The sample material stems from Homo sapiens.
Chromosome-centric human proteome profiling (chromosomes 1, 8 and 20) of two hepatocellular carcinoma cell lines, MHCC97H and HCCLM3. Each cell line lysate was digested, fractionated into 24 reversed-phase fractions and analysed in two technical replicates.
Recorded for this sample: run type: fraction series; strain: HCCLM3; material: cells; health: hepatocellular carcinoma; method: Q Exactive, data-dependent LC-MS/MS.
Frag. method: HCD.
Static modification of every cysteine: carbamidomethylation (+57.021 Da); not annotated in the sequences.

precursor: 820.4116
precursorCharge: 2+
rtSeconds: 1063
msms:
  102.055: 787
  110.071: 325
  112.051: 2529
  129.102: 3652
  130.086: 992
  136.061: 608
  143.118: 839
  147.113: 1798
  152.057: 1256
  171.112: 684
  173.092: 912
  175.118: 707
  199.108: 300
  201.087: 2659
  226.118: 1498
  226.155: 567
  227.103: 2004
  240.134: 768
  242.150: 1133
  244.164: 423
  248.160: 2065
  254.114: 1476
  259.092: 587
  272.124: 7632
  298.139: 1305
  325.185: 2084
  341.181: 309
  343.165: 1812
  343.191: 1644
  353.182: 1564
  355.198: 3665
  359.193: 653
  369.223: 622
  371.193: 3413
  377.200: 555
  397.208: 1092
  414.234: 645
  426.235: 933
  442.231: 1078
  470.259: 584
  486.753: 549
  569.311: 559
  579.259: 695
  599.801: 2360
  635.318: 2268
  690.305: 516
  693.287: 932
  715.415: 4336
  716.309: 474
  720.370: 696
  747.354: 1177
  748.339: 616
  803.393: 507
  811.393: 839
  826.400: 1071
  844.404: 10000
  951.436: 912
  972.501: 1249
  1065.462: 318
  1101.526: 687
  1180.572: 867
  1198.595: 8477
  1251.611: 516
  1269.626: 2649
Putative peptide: EAAVAPEKPPASDETK
Match confidence: firm
PTMs: none | Elemental formula: C70H114N18O27 | Share of listed intensity explained: 74% | Bonds covered: 11 of 15 | Species: Homo sapiens | Neutral mass: 1638.809 Da
What each peak is: 844.404: y8, 1198.595: y11, 272.124: b3, 355.198: internal PEK, 129.102: y1-H2O, 371.193: b4, 201.087: b2, 1269.626: y12, 599.801: y11²⁺, 635.318: y12²⁺, 248.160: y2, 227.103: internal PE, 147.113: y1, 353.182: b4-H2O, 254.114: b3-H2O, 298.139: internal APE, 972.501: y9, 747.354: y7, 242.150: internal AAV, 397.208: internal VAPE, 442.231: b5, 826.400: y8-H2O, 130.086: y1-NH3, 426.235: internal APEK, 173.092: a2, 1180.572: y11-H2O, 143.118: internal AV-CO, 102.055: a1, 720.370: y14²⁺, 579.259: y5, 171.112: internal AV, 359.193: y3-H2O, 414.234: a5, 226.155: internal KP, 377.200: y3, 486.753: y9²⁺, 1251.611: y12-H2O, 199.108: internal PE-CO